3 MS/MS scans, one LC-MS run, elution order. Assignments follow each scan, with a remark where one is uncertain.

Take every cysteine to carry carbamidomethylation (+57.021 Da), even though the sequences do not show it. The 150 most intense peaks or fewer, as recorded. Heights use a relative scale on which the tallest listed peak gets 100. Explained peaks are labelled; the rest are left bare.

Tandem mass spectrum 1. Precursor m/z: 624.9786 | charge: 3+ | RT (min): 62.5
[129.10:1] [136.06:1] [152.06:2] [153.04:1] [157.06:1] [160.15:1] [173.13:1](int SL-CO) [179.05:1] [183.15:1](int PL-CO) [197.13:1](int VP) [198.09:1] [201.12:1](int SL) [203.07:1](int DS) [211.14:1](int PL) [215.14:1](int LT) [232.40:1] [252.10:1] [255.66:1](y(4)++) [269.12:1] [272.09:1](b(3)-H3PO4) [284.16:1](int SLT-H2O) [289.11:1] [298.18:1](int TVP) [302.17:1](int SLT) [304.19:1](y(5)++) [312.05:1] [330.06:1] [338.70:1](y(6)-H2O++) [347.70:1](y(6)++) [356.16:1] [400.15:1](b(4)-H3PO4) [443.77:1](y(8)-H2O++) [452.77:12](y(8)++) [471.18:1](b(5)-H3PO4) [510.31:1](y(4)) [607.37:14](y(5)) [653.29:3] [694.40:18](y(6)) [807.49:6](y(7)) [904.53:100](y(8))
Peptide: S(ph)DSQASLTVPLSPHVVR
Match probability: 40%
Lower-ranked matches: SDS(ph)QASLTVPLSPHVVR (prob. 35%); SDSQAS(ph)LTVPLSPHVVR (prob. 10%); other (prob. 15%)
Species: Mus musculus

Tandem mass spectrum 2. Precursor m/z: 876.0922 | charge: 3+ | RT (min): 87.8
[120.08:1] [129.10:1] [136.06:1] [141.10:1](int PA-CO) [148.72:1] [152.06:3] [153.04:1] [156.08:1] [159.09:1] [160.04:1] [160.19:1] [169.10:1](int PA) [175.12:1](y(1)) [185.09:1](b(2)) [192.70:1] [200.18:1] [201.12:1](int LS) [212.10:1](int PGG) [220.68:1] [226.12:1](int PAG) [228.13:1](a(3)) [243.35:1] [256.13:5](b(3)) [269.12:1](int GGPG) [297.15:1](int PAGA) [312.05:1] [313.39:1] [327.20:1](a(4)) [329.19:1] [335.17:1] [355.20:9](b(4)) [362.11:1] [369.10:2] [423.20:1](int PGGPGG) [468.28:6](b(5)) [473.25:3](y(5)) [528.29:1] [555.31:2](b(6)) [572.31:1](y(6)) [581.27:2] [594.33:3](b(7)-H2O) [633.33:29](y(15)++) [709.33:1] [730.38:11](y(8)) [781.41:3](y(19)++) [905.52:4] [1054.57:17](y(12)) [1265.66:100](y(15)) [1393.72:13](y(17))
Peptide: (ac)-AAAVLSGASAGS(ph)PAGAPGGPGGLSAVGSGPR
Match probability: 70%
Lower-ranked matches: (ac)-AAAVLSGAS(ph)AGSPAGAPGGPGGLSAVGSGPR (prob. 15%); other (prob. 15%)
Species: Mus musculus

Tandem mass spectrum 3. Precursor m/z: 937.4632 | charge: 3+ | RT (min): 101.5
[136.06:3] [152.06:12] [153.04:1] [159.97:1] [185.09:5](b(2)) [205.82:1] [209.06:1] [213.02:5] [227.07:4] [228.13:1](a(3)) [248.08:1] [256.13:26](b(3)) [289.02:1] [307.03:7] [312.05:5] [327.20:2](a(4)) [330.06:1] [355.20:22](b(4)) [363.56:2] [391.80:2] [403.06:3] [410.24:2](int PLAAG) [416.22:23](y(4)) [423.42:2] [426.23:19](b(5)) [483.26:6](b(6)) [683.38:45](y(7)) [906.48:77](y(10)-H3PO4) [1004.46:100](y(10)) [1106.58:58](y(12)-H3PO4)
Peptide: (ac)-AAAVAGPLAAGGEEAAASVSLPGS(ph)PGLPGSR
Match probability: 90%
Mods: acetylation on the N-terminus and phosphorylation on S24; Chemical formula: C117H193N34O44P; Intensity explained: 88%; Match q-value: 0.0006

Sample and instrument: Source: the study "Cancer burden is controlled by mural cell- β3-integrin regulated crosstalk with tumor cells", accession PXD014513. The origin of the sample is Mus musculus. Lysis in 8 M urea, dilution to 2 M with HEPES, trypsin digestion, Oasis-HLB desalting, TiO2 phosphopeptide enrichment; LC-MS/MS on Q Exactive Plus. Recorded for this sample: extract: TiO2 phosphopeptide enrichment. Proteolysis: trypsin. The spectra were recorded on Q Exactive Plus.